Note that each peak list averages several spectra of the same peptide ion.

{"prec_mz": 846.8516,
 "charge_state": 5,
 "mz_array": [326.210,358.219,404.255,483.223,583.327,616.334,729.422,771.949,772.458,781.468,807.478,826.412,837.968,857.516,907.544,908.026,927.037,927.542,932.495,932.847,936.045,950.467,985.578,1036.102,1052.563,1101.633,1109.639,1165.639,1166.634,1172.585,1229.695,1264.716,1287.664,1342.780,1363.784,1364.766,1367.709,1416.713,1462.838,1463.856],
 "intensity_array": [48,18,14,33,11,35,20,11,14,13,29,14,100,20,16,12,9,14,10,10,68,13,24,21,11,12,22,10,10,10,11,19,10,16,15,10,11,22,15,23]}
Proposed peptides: {"IMLVAQKEASTDEPGVN(+0.98)DLFTVGTVASILQMLKLPDGTVK": "90%"}
Formula: C187H313N45O61S2; Bond coverage: 18 of 39; Order taken from the database: I1-L3, V4-D12, P14-D18, T24-V25, S27-I28, M31-L32, P35-D36, G37-K40
Marked peaks: 936.045 is y18++, 616.334 is y6, 807.478 is y15++, 985.578 is y19++, 1109.639 is y21++, 1416.713 is b13, 1036.102 is y20++, 857.516 is y8, 729.422 is y7, 358.219 is b3, 907.544 is y17++, 1342.780 is y12, 772.458 is y14++ isotope, 404.255 is y4, 826.412 is b16-H2O++, 927.542 is y18-NH3++, 950.467 is b18++, 1101.633 is y10, 771.949 is y14++, 1229.695 is y11, 1287.664 is b12, 927.037 is y18-H2O++

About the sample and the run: The biological source of the sample is Escherichia coli. Fragment ions were generated by HCD.